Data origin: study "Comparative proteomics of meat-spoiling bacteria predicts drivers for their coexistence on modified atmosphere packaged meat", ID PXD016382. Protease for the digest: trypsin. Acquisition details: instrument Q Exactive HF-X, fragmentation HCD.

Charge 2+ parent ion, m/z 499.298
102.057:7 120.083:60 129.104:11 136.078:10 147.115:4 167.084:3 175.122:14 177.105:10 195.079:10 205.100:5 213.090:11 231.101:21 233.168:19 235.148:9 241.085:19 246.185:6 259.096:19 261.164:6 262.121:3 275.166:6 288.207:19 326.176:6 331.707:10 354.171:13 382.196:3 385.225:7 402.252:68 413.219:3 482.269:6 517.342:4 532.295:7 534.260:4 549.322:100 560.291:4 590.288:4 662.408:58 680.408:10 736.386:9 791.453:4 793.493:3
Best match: GFIYAVTVK [99%]
Modified residues: none
Cleavages seen: 5 of 8
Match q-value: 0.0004
Neutral mass: 996.581 Da
Stretches of unproven order: G1-F2, A5-T7
Matched peaks:
m/z 120.083: imm F
m/z 129.104: y1-H2O
m/z 136.078: imm Y
m/z 147.115: y1
m/z 177.105: a2
m/z 205.100: b2
m/z 246.185: y2
m/z 517.342: y5
m/z 680.408: y6
m/z 793.493: y7